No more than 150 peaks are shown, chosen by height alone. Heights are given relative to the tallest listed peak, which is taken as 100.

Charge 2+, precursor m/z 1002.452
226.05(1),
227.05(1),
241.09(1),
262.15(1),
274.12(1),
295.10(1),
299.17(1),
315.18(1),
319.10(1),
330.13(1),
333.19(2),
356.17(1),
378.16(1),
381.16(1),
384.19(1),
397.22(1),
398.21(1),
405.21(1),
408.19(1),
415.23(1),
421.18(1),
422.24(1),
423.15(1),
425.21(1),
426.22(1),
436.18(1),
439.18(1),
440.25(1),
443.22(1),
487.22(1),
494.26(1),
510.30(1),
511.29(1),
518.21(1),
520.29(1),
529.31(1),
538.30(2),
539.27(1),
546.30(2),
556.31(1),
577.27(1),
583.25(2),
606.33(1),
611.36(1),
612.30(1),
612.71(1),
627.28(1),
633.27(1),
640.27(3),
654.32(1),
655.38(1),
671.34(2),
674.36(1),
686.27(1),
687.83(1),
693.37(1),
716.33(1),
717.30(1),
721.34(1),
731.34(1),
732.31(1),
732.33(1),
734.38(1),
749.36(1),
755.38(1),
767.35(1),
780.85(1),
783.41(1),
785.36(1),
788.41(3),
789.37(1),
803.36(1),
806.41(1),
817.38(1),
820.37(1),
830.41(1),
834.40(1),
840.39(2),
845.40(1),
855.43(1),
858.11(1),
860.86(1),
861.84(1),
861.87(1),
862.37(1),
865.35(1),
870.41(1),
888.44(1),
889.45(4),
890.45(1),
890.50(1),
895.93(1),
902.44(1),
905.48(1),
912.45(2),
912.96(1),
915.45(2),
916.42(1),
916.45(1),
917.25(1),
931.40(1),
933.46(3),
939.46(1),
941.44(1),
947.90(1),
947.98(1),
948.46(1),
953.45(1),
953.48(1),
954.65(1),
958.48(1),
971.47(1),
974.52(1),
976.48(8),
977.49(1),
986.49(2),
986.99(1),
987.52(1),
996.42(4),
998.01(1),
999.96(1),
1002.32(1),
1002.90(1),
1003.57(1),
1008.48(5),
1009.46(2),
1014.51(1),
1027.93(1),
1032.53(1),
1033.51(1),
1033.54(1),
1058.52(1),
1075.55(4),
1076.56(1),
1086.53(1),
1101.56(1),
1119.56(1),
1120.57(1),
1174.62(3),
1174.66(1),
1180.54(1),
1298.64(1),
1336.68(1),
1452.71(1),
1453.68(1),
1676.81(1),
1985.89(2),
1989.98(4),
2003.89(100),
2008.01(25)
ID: LGIC[+57.0215]GEHGGDPASIGFC[+57.0215]EK [90%]
Modifications: carbamidomethylation on C4 and carbamidomethylation on C17 | Calculated mass: 2002.8877 Da | Explained intensity: 48% | Precursor neutral mass: 2002.889 Da | Order not fixed by the main ion series: L1-I3, C4-H7, G9-D10, P11-A12, S13-I14, C17-K19
Fragment ions: [(436.18, "y3"), (583.25, "y4"), (640.27, "y5"), (840.39, "y7"), (1008.48, "y9"), (1180.54, "y11"), (860.86, "y16²⁺"), (767.35, "b7"), (996.42, "b10"), (2003.89, "p")]

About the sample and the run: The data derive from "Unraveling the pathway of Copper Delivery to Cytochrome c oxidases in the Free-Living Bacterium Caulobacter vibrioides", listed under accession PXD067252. Taxon: Caulobacter vibrioides NA1000. Protease used: trypsin. Measurements were performed with timsTOF Pro as the instrument.